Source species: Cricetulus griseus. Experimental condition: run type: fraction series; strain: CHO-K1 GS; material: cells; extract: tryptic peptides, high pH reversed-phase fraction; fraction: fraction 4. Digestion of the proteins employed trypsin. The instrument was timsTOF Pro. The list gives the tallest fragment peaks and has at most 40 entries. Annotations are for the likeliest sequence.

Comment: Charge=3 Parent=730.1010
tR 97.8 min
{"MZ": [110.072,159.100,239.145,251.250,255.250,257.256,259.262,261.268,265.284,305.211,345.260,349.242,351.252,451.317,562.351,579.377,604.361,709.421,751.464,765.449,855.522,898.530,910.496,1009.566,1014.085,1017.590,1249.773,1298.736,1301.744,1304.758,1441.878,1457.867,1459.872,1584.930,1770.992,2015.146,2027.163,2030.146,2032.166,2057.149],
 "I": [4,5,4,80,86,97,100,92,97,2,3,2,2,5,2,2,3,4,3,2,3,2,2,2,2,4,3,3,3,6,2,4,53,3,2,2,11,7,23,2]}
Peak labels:
* 305.211 = whole tag
* 451.317 = y1
* 562.351 = y2-NH3
* 579.377 = y2
* 604.361 = b3
* 765.449 = y3
* 1249.773 = b6
* 1584.930 = y8
* 1770.992 = y10
Rank 1: [TMTpro]-LADK[TMTpro]VNSSWQK[TMTpro]
Confidence: 90%
Mods: a TMTpro tag on the N-terminus, a TMTpro tag on K4 and a TMTpro tag on K11 | Elemental formula: C80[13C]21H165N19[15N]6O27 | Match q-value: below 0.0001 | Neutral mass: 2187.281 Da | Residues the ladder does not order: A2-D3, K4-N6